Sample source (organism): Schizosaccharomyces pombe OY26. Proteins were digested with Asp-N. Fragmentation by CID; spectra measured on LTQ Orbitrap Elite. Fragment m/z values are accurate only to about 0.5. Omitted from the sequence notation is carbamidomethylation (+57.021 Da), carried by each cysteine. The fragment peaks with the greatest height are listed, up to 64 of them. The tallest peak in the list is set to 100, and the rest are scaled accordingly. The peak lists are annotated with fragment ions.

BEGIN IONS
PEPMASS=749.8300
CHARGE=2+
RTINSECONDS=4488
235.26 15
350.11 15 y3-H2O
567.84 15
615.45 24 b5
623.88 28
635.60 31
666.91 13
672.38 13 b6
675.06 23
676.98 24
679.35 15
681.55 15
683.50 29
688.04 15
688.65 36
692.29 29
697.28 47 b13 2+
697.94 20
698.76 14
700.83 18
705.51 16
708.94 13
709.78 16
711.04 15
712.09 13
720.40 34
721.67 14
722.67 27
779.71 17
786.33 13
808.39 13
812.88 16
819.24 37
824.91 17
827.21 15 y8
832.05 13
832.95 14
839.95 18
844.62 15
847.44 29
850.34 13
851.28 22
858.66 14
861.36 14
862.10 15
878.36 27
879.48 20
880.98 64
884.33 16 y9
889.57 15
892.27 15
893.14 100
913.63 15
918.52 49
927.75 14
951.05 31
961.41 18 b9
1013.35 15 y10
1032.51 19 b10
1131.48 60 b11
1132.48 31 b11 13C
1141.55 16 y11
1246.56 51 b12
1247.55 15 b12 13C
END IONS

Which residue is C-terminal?
It is serine (S).

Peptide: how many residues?
Length: 14 residues.

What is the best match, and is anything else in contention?
DLEKEGSSDAVDFS (prob. 99%)

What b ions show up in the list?
b5, b6, b9, b10, b11, b12 and b13.

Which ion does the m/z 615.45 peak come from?
m/z 615.45, ion b5, the first 5 residues (DLEKE), charge 1+.

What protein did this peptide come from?
L-2-aminoadipate reductase (lys1, P40976), residues 129 to 142.